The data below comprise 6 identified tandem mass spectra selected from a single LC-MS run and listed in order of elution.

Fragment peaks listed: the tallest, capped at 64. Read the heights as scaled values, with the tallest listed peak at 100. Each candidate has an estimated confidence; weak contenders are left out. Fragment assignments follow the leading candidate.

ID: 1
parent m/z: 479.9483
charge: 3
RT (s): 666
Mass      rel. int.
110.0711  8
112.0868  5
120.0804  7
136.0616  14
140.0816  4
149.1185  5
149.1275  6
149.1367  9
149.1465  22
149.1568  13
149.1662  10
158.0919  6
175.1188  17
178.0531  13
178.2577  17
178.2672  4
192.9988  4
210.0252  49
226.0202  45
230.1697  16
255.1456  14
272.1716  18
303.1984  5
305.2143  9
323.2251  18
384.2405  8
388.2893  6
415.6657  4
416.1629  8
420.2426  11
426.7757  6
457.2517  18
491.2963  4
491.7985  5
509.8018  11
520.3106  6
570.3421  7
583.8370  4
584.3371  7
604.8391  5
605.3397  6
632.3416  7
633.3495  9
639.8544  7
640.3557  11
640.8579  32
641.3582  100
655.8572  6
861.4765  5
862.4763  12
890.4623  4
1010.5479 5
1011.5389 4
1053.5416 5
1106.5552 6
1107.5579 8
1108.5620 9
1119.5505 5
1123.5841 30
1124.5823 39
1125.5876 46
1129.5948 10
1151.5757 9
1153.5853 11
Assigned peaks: y4+ (457.2517); y2+ (272.1716); y1+ (175.1188); y2-NH3+ (255.1456); b1+ (420.2426); y6++ (509.8018); whole tag (305.2143); b2++ (426.7757); y1-NH3+ (158.0919); immonium R-NH3 (112.0868); b5++ (583.8370); b3++ (491.2963)
Candidate peptides:
  [+304.2071]-DK[+304.2071]EGQPR (probable)
Chemical formula: C49[13C]14H106N14[15N]4O19 | Calculated mass: 1436.8233 Da | Precursor mass error: -0.1 ppm

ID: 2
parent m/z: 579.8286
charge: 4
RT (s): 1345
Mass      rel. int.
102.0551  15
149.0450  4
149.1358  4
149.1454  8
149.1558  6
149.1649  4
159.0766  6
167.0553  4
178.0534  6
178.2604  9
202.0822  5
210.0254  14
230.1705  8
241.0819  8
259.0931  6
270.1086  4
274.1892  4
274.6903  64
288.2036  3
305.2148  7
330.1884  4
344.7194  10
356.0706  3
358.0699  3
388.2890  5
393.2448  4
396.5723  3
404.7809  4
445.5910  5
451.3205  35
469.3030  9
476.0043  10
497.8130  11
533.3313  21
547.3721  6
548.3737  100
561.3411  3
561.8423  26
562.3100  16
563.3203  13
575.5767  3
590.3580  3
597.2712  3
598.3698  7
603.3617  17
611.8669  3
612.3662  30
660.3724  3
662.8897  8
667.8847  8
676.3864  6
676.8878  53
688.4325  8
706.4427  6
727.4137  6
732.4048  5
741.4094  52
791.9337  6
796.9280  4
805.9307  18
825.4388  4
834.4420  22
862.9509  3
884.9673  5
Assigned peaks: y2+ (548.3737); y2++ (274.6903); b8++ (676.8878); b9++ (741.4094); y1+ (451.3205); b7++ (612.3662); b6++ (561.8423); b11++ (834.4420); b5++ (533.3313); b10++ (805.9307); b7-H2O++ (603.3617); immonium E (102.0551); b4++ (497.8130); y4-H2O++ (344.7194); b3++ (469.3030); b8-H2O++ (667.8847); int EE-H2O (241.0819); y4-H2O+ (688.4325); whole tag (305.2148); int EE (259.0931); y4+ (706.4427); int GT (159.0766); b9-H2O++ (732.4048); b12++ (884.9673); b11-H2O++ (825.4388); b10-H2O++ (796.9280); b2++ (404.7809); prec-NH3++++ (575.5767)
Candidate peptides:
  [+304.2071]-K[+304.2071]AEGAGTEEEGTPK[+304.2071] (secure)
Chemical formula: C81[13C]21H169N19[15N]6O34 | Calculated mass: 2315.2790 Da | Precursor mass error: +2.7 ppm

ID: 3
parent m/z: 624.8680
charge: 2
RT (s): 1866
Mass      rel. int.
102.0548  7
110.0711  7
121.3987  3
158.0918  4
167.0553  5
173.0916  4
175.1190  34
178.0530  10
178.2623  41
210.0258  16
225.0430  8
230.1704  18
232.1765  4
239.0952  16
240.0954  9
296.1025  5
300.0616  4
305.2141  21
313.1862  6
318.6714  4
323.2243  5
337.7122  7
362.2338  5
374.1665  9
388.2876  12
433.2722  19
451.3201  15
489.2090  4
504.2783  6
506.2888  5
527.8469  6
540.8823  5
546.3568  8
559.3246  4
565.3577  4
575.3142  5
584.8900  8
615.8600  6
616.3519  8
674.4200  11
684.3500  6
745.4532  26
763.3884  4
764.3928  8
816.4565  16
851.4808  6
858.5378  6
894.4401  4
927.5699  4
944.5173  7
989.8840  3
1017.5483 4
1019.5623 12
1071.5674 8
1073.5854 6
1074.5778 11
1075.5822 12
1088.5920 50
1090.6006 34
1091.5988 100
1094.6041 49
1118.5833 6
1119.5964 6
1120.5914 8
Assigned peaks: y1+ (175.1190); b4+ (745.4532); whole tag (305.2141); b1+ (433.2722); y7+ (816.4565); b3+ (674.4200); y3-NH3+ (374.1665); prec-NH3++ (616.3519); b2+ (546.3568); immonium E (102.0548); prec-H2O++ (615.8600); y4+ (504.2783); int LQA (313.1862); b5+ (858.5378); y5+ (575.3142); y1-NH3+ (158.0918)
Candidate peptides:
  [+304.2071]-QLQAISER (secure)
Chemical formula: C47[13C]7H94N14[15N]2O17 | Calculated mass: 1247.7158 Da | Precursor mass error: +4.5 ppm

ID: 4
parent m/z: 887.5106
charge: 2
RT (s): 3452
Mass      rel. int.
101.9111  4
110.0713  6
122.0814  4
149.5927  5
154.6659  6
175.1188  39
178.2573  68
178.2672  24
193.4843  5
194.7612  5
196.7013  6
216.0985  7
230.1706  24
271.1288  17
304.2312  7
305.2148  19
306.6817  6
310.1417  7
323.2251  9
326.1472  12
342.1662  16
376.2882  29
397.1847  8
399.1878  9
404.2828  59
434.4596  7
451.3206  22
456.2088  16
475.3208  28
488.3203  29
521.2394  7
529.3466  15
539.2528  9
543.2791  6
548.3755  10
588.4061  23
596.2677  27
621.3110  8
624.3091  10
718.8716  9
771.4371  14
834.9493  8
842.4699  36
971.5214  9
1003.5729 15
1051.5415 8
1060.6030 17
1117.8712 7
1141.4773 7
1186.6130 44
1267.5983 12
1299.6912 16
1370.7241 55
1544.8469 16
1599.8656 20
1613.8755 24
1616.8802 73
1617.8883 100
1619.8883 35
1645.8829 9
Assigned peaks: b1+ (404.2828); y13+ (1370.7241); y11+ (1186.6130); y1+ (175.1188); y8+ (842.4699); y4+ (488.3203); a1+ (376.2882); b2+ (475.3208); b3+ (588.4061); whole tag (305.2148); b8+ (1060.6030); y12+ (1299.6912); b7+ (1003.5729); y7+ (771.4371); y9+ (971.5214)
Candidate peptides:
  [+304.2071]-VALSQEAGPETVLR (secure)
Chemical formula: C71[13C]7H133N19[15N]2O25 | Calculated mass: 1772.9957 Da | Precursor mass error: +6.2 ppm

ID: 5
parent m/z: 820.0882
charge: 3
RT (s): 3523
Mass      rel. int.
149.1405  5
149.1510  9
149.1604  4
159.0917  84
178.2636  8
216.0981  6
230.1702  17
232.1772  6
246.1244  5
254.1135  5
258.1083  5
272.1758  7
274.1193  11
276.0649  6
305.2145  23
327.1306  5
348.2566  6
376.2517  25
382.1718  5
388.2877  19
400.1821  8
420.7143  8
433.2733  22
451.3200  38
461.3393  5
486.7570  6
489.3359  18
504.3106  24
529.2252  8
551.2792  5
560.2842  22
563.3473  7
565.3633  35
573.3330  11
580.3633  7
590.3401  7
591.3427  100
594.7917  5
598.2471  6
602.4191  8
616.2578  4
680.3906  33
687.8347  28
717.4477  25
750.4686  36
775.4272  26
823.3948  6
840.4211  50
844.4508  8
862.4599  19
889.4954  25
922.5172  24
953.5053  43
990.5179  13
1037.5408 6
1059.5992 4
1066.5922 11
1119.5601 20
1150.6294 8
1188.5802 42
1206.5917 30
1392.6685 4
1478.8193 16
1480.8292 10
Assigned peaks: b3+ (591.3427); immonium W (159.0917); y4+ (840.4211); y5+ (953.5053); b9-H2O+ (1188.5802); y1+ (451.3200); y2+ (565.3633); y3+ (680.3906); b9+ (1206.5917); b5+ (775.4272); b2+ (504.3106); whole tag (305.2145); b1+ (433.2733); b8+ (1119.5601); b6+ (862.4599); b7+ (990.5179); y6+ (1066.5922); int SW (274.1193); b3-H2O+ (573.3330); int PSSQ (400.1821); b6-H2O+ (844.4508); int PSSQE (529.2252); y4++ (420.7143); a3+ (563.3473); int SQ (216.0981); int C[+57.0215]D (276.0649); y4-NH3+ (823.3948); int QE (258.1083); int SW-CO (246.1244); int PSSQES (616.2578); b10+ (1392.6685)
Candidate peptides:
  [+304.2071]-QASPSSQESWIIC[+57.0215]DNK[+304.2071] (secure)
Chemical formula: C93[13C]14H170N24[15N]4O35S | Calculated mass: 2457.2455 Da | Precursor mass error: -1.1 ppm

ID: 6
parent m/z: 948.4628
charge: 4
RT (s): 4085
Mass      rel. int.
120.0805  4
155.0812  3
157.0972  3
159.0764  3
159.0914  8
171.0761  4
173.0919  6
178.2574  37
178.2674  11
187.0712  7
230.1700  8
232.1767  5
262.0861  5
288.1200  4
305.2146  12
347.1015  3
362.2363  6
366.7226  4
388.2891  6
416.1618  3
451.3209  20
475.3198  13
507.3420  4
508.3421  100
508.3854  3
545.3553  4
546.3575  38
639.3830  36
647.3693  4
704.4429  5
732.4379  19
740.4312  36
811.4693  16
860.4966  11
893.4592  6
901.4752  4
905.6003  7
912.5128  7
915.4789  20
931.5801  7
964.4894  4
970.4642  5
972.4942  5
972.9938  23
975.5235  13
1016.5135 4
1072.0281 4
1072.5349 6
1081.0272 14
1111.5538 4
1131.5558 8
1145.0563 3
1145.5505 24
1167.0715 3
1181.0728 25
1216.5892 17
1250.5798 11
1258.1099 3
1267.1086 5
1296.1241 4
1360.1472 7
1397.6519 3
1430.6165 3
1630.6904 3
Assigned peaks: y2+ (508.3421); b3+ (546.3575); y3+ (639.3830); y4+ (740.4312); b15++ (1181.0728); b14++ (1145.5505); b11++ (972.9938); b10++ (915.4789); y1+ (451.3209); b4+ (732.4379); b16++ (1216.5892); y5+ (811.4693); b13++ (1081.0272); b6+ (975.5235); b2+ (475.3198); whole tag (305.2146); b5+ (860.4966); b8+ (1250.5798); immonium W (159.0914); y6+ (912.5128); int GE (187.0712); b19++ (1360.1472); int AT (173.0919); b1+ (362.2363); b13-H2O++ isotope (1072.5349); b17++ (1267.1086); int C[+57.0215]T (262.0861); a4+ (704.4429); immonium F (120.0805); int TGE (288.1200); b11-NH3++ (964.4894); b12++ (1016.5135); b13-H2O++ (1072.0281); b17-H2O++ (1258.1099); int TG (159.0764); int AT-H2O (155.0812); int GEC[+57.0215] (347.1015); b9+ (1397.6519)
Candidate peptides:
  [+304.2071]-GLAWQDC[+57.0215]DFK[+304.2071]DSEEAATGEC[+57.0215]TATMGK[+304.2071] (secure)
Chemical formula: C142[13C]21H255N35[15N]6O55S3 | Calculated mass: 3789.8106 Da | Precursor mass error: +3.0 ppm

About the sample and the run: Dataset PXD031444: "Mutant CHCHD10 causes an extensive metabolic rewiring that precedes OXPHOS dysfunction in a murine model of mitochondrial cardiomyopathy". The material is from Mus musculus. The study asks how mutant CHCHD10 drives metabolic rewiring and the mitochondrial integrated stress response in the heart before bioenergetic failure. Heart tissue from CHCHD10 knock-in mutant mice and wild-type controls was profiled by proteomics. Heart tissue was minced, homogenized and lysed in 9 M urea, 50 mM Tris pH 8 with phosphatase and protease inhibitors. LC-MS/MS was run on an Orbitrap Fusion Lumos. Experimental condition: material: heart. The peptides result from digestion with trypsin. Instrument = Orbitrap Fusion Lumos; fragmentation = HCD.